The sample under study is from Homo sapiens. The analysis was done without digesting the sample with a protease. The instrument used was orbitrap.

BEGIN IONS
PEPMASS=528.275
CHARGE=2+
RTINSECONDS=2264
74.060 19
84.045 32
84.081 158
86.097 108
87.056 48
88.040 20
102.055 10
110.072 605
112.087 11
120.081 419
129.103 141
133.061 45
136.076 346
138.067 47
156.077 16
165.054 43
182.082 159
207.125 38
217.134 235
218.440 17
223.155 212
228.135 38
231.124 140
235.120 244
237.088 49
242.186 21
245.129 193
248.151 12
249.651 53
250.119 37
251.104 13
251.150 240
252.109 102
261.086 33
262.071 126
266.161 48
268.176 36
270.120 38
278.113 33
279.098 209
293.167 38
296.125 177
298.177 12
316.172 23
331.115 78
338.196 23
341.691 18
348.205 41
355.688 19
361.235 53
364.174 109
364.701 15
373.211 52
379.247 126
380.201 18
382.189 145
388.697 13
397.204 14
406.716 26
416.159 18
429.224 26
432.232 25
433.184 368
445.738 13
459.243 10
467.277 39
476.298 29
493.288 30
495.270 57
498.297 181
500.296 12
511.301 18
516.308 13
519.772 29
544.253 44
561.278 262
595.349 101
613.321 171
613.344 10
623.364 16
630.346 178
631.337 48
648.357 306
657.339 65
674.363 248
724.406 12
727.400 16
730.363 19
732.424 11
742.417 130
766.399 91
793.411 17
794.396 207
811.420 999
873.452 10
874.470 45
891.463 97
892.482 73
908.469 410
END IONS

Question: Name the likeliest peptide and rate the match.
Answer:
#1 FPHIKHNY - 99%

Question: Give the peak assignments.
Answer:
ion	m/z
y1	182.082
y2	296.125
y3	433.184
y4	561.278
y5	674.363
y6	811.420
y7	908.469
b2	245.129
b3	382.189
b4	495.270
b5	623.364
b7	874.470
y2-H2O	278.113
y2-NH3	279.098
y3-NH3	416.159
y4-NH3	544.253
y5-NH3	657.339
y6-NH3	794.396
b3-H2O	364.174
b6-H2O	742.417
b7-NH3 2+	429.224
a2	217.134
a4	467.277
internal PH-CO	207.125
internal HI-CO	223.155
internal PH	235.120
internal IK	242.186
internal HI	251.150
internal HN	252.109
internal KH	266.161
internal PHI	348.205
internal HIK	379.247
internal PHIK	476.298
internal IKHN	493.288
internal HIKH	516.308
internal PHIKHN	727.400
immonium K-NH3	84.081
immonium L/I	86.097
immonium N	87.056
immonium H	110.072
immonium F	120.081
immonium Y	136.076

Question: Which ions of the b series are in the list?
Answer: b2, b3, b4, b5 and b7.

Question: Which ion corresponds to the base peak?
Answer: The peak at m/z 811.420 is the ion y6, which here means the last 6 residues (HIKHNY), charge 1+.

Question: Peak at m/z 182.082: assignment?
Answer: m/z 182.082 corresponds to y1, i.e. the last residue (Y), charge 1+.

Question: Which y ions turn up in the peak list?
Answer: y1, y2, y3, y4, y5, y6 and y7.